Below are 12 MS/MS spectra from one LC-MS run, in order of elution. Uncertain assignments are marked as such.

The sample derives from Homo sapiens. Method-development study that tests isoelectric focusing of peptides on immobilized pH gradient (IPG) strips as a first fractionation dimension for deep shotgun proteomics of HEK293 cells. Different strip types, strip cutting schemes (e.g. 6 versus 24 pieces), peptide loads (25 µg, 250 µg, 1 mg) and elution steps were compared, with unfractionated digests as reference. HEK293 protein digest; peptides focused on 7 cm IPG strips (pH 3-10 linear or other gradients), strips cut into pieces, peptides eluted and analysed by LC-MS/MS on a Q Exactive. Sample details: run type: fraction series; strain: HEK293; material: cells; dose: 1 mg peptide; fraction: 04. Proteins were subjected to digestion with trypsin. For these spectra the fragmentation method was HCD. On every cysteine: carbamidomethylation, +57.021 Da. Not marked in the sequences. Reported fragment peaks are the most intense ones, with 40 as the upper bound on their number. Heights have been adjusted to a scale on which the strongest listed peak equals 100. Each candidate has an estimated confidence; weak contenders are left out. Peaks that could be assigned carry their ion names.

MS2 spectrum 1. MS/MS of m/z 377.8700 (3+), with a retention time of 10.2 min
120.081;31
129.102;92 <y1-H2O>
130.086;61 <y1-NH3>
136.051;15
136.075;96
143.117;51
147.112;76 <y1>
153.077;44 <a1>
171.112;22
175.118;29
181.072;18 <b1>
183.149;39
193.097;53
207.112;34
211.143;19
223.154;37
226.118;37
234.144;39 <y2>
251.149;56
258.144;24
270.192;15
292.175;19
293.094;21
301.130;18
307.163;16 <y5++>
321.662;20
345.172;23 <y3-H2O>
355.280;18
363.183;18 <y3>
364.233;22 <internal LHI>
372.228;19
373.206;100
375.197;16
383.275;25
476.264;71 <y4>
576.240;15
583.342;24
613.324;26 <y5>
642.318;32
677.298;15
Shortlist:
#1 (carb)-HPQLHIESK (prob. 90%)
Matched intensity: 36% | Stretches of unproven order: P2-L4

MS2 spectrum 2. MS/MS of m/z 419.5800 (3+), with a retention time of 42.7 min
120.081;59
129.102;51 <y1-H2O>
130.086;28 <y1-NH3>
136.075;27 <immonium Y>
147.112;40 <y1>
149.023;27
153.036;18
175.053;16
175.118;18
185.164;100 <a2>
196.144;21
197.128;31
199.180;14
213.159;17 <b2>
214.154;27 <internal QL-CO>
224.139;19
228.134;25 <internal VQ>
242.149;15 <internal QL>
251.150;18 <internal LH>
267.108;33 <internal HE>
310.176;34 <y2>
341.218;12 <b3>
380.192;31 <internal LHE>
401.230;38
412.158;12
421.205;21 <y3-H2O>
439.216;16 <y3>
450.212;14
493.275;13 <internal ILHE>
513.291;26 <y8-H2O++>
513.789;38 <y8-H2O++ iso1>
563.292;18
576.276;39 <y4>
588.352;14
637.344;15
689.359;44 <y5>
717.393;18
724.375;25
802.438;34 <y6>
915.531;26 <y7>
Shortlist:
#1 LVQLILHEYK with an M+1 precursor (prob. 80%)
#2 LVQ(deam)LILHEYK (prob. 5%)
Source protein: Developmentally-regulated GTP-binding protein 2 (DRG2, P55039)

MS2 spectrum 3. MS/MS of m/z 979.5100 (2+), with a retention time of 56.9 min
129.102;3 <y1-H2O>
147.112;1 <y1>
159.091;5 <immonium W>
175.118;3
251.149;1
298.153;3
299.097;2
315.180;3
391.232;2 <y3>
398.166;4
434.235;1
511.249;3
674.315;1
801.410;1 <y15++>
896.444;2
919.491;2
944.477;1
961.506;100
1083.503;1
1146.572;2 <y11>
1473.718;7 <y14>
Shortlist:
#1 GIWKPETPQDSSGLAPFK (prob. 90%)
Matched intensity: 14% | Stretches of unproven order: G1-W3, P5-T7, P8-A15, P16-F17

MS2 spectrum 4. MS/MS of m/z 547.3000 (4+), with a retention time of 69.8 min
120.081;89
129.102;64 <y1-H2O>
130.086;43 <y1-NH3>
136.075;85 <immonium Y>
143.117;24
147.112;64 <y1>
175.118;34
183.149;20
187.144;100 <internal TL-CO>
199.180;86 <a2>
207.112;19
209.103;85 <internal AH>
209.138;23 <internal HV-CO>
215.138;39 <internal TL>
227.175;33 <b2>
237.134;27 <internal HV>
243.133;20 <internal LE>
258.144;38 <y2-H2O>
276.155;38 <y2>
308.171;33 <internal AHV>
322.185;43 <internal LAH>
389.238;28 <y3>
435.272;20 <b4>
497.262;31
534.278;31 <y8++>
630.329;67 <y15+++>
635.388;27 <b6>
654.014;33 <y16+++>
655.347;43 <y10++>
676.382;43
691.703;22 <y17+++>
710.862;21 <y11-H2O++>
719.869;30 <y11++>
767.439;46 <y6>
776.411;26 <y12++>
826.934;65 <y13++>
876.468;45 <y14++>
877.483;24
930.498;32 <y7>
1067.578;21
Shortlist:
#1 LLAHVTLELQ(deam)HYHQLLEK (prob. 99%)
Matched intensity: 82% | Source protein: Methionine--tRNA ligase, cytoplasmic (MARS1, P56192) | Stretches of unproven order: L9-Q10, H13-L15

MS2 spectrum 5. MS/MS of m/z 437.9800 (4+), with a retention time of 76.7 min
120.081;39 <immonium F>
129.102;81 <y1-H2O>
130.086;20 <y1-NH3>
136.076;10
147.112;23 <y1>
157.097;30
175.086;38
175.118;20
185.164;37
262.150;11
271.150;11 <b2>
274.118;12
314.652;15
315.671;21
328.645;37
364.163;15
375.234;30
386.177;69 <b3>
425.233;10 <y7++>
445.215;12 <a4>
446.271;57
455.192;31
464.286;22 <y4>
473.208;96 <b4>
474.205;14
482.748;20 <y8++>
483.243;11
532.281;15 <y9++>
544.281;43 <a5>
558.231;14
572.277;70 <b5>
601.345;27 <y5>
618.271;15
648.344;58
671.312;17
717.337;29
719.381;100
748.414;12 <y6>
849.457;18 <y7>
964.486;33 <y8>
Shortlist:
#1 RNDSVIVDTFHGLFK with an M+1 precursor (prob. 90%)
Matched intensity: 50% | Stretches of unproven order: R1-N2, G12-F14

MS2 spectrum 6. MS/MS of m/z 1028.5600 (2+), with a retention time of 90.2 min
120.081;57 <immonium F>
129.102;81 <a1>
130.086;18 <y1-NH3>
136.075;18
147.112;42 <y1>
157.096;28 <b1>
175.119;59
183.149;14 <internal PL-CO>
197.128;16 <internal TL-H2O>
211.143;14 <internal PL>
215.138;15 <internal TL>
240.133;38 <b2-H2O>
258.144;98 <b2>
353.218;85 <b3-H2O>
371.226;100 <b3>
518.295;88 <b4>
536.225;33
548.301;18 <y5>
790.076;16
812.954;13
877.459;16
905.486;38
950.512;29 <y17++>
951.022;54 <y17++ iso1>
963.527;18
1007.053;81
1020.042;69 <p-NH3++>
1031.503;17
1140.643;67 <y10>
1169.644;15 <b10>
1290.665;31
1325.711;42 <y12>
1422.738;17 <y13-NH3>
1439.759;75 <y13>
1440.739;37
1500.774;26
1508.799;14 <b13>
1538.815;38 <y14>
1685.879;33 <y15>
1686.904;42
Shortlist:
#1 (carb)-LTLFVNGQPRPLESSQVK (prob. 99%)
Matched intensity: 72% | Source protein: Protein TFG (TFG, Q92734) | Stretches of unproven order: G7-Q8, P9-R10, P11-E13, S14-V17

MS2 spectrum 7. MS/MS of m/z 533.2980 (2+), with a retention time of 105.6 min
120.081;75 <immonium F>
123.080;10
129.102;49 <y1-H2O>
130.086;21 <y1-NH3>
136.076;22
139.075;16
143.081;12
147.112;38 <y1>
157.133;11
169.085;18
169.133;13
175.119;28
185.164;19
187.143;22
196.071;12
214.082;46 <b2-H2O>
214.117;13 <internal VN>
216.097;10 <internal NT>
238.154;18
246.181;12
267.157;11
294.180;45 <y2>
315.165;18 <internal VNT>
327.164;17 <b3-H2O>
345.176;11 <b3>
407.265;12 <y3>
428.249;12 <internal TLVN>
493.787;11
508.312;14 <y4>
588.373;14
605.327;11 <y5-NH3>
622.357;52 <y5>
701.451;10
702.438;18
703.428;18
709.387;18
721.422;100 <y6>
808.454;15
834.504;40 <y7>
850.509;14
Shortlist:
#1 (carb)-STLVNTLFK (prob. 99%)
Matched intensity: 63% | Source protein: Neuronal-specific septin-3 (SEPTIN3, Q9UH03) | Stretches of unproven order: S1-T2

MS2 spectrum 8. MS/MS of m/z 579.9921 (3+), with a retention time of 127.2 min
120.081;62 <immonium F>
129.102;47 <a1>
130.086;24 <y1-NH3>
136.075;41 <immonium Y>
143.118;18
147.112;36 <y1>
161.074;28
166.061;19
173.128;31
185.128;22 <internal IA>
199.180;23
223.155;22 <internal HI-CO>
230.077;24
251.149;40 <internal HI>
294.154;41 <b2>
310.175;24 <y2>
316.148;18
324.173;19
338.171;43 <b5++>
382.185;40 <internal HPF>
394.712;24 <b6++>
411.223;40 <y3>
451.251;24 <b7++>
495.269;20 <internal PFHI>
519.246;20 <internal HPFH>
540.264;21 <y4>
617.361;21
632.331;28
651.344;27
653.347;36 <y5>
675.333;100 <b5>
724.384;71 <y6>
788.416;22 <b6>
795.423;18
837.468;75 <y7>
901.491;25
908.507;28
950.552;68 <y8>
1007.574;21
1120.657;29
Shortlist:
#1 (carb)-IHPFHILIALETYK (prob. 99%)
Matched intensity: 72% | Source protein: RNA-binding protein RO60 (RO60, P10155) | Stretches of unproven order: I1-H2, P3-H5

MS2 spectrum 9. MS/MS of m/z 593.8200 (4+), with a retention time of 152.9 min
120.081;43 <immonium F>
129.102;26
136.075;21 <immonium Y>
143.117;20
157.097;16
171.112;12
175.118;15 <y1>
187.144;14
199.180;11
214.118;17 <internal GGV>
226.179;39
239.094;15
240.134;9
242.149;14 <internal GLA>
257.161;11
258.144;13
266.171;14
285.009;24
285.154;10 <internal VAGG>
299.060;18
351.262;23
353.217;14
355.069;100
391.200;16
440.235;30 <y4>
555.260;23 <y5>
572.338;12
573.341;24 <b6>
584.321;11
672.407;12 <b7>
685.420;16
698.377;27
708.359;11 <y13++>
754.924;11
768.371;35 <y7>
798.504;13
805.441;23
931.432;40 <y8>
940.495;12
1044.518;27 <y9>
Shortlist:
#1 FGLALAVAGGVVNSALYNVDAGHR with an M+1 precursor (prob. 90%)
Matched intensity: 39% | Source protein: Prohibitin 1 (PHB1, P35232) | Stretches of unproven order: F1-A6, A8-V11, V12-A15, N18-V19, A21-H23

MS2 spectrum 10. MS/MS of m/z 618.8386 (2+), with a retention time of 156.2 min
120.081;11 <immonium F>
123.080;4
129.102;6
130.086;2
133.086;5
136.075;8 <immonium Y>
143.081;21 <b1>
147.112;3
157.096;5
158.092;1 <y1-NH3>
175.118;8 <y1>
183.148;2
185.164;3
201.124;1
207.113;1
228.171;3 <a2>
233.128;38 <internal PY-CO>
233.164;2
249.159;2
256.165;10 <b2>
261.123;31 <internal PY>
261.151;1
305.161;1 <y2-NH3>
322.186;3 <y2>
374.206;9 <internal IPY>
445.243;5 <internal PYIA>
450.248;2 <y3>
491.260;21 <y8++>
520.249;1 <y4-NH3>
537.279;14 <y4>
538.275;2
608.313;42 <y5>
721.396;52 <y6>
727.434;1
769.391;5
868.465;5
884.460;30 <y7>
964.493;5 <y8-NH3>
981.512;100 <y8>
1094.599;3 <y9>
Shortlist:
#1 (carb)-VIPYIASQFR (prob. 99%)
Matched intensity: 90% | Source protein: Midasin (MDN1, Q9NU22) | Stretches of unproven order: none

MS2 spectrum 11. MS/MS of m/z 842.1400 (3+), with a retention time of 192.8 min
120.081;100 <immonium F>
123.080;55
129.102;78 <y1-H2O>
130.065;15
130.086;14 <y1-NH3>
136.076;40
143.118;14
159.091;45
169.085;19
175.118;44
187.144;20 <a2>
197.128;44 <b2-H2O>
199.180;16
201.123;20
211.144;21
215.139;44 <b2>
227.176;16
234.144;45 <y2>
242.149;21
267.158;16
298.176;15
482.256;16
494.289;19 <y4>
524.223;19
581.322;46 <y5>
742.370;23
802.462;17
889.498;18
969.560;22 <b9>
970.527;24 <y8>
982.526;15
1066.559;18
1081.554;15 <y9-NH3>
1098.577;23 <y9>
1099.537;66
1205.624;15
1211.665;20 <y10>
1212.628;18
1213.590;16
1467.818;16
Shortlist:
#1 LTKLQSVQALTEIQEFISFISK with an M+1 precursor (prob. 90%)
Matched intensity: 46% | Source protein: DNA-dependent protein kinase catalytic subunit (PRKDC, P78527) | Stretches of unproven order: L1-T2, K3-A9, L10-E12, E15-I17, F19-I20, S21-K22

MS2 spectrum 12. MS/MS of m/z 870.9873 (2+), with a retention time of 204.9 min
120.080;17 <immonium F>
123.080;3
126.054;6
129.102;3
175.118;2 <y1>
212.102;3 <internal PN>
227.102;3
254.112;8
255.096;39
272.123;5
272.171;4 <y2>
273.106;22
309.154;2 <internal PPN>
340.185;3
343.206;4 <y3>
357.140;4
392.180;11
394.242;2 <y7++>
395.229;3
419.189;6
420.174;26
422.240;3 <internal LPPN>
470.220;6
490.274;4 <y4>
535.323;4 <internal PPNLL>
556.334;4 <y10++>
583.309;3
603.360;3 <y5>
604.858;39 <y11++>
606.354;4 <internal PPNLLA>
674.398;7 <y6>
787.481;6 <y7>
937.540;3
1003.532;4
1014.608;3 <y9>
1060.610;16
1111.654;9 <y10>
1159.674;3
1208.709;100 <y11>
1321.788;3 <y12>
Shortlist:
#1 (carb)-TQFLPPNLLALFAPR (prob. 99%)
Matched intensity: 56% | Source protein: U1 small nuclear ribonucleoprotein 70 kDa (SNRNP70, P08621) | Stretches of unproven order: T1-F3, N7-L8